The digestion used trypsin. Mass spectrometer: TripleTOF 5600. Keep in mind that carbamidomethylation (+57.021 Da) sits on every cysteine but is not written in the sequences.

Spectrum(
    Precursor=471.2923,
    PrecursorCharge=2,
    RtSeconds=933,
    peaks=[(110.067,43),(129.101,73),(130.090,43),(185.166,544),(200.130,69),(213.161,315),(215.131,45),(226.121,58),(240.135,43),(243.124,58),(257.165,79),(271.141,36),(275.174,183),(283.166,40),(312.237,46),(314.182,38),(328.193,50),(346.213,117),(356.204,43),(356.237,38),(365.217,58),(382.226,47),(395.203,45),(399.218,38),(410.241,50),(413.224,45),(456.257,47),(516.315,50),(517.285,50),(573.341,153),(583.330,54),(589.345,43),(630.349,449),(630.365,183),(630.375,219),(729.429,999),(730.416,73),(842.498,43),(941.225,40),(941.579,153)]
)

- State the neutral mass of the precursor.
  Subtract 1.00728 from the m/z and multiply the result by 2: 940.570 Da.

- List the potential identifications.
  #1 VIVGGGLAGAK	very strong, 99%

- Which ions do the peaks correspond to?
  y1-H2O (129.10), y1-NH3 (130.09), a2 (185.17), b2 (213.16), y3-H2O (257.17), int(VGGG) (271.14), y3 (275.17), b3 (312.24), y4 (346.21), y9++ (365.22), y6 (516.32), y7 (573.34), y8 (630.37), y9 (729.43), y10 (842.50), precursor (941.58)